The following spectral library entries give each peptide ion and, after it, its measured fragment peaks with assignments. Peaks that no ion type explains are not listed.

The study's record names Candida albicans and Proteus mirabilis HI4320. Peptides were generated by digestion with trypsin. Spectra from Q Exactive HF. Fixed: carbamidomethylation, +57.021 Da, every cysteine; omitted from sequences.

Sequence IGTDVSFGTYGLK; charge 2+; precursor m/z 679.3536
(120.08 100) [immonium F]
(129.10 47) [y1-H2O]
(130.09 27) [y1-NH3]
(136.08 55) [immonium Y]
(143.12 14) [a2]
(147.11 36) [y1]
(171.11 41) [b2]
(244.17 44) [a3]
(256.09 40) [internal GTD-H2O]
(260.20 11) [y2]
(274.10 22) [internal GTD]
(317.22 36) [y3]
(379.16 12) [internal GTYG]
(387.18 15) [b4]
(480.28 30) [y4]
(581.33 12) [y5]
(638.35 34) [y6]
(785.41 30) [y7]
(872.45 64) [y8]
(971.52 17) [y9]
(1244.62 16) [y12]
Reliability: 99%

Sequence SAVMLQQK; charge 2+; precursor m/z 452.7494
(129.10 76) [y1-H2O]
(130.09 21) [y1-NH3]
(131.08 100) [a2]
(147.11 23) [y1]
(159.08 53) [b2]
(203.12 28) [internal VM-CO]
(217.14 14) [internal ML-CO]
(231.12 16) [internal VM]
(240.14 10) [b3-H2O]
(242.15 24) [internal LQ]
(245.13 9) [internal ML]
(257.12 13) [internal QQ]
(257.16 17) [y2-H2O]
(258.14 52) [b3]
(275.17 26) [y2]
(370.21 7) [internal LQQ]
(373.19 17) [internal MLQ]
(385.22 31) [y3-H2O]
(386.20 33) [y3-NH3]
(403.23 12) [y3]
(516.31 34) [y4]
(647.35 33) [y5]
(746.43 9) [y6]
Reliability: 99%

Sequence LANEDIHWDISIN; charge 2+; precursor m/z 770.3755
(133.06 78) [y1]
(157.13 37) [a2]
(159.09 100) [immonium W]
(185.13 22) [b2]
(228.13 31) [y2-H2O]
(246.15 22) [y2]
(299.17 22) [b3]
(439.17 20) [internal HWD]
(543.24 25) [b5]
(793.38 32) [b7]
(1094.48 38) [b9]
Reliability: 99%

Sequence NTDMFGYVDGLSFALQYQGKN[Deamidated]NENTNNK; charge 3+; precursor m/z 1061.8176
(120.08 33) [immonium F]
(129.10 17) [y1-H2O]
(136.08 48) [immonium Y]
(147.11 9) [y1]
(173.13 8) [internal LS-CO]
(188.10 17) [y3++]
(198.09 20) [b2-H2O]
(199.07 24) [b2-NH3]
(201.12 18) [internal LS]
(216.10 100) [b2]
(235.11 6) [internal SF]
(240.13 7) [internal GLS-H2O]
(247.07 9) [internal DM]
(258.15 8) [internal GLS]
(261.16 15) [y2]
(272.12 10) [internal VDG]
(292.13 6) [internal QY]
(313.11 24) [b3-H2O]
(314.10 13) [b3-NH3]
(331.12 62) [b3]
(368.16 7) [internal FGY]
(462.16 10) [b4]
(476.25 15) [y4]
(573.26 7) [y5-NH3]
(590.29 11) [y5]
(719.33 10) [y6]
(833.37 34) [y7]
(948.40 28) [y8]
(1133.52 12) [y10]
(1244.54 8) [y11-NH3]
(1424.64 12) [y12]
(1535.67 8) [y13-NH3]
(1552.71 7) [y13]
Reliability: 95%